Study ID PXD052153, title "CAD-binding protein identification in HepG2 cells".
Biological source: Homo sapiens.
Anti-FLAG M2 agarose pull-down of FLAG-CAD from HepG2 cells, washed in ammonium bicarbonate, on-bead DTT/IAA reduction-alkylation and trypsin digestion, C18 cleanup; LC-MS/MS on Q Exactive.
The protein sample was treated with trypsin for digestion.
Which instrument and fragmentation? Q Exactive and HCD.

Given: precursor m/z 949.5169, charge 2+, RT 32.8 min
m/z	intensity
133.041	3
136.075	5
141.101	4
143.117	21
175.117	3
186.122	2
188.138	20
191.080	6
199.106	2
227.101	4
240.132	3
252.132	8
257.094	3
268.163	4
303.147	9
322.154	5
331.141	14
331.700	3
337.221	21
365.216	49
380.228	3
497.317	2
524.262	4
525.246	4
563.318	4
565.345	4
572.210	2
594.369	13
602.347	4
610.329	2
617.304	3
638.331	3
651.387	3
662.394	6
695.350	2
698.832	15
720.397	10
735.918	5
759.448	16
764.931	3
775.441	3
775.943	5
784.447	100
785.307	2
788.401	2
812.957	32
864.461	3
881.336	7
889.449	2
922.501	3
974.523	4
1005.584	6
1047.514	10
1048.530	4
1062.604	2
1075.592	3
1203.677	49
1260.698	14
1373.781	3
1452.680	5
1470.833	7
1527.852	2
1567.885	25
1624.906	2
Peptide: [Carbamidomethyl]-LC[Carbamidomethyl]PPGIPTPGSGLPPPRK
P(correct): 60%
Could also be: [Carbamidomethyl]-LC[Carbamidomethyl]PPIGPTPGSGLPPPRK, 20%
Two adjacent residues could be the other way round.
Observed mass: 1897.019 Da
Peak identities (best match):
immonium C(cam) 133.041
a1 143.117
internal PT 199.106
internal PPG 252.132
internal PGI 268.163
a2 303.147
b2 331.141
internal PPGI 365.216
y4 497.317
b4 525.246
internal PPGIPT 563.318
y5 594.369
y12^2 602.347
b6 695.350
y15^2 735.918
y16-H2O^2 775.441
y16-H2O^2 isotope 775.943
y16^2 784.447
y17^2 864.461
y10 1005.584
b10 1047.514
y12 1203.677
y14 1373.781
y15 1470.833
y16 1567.885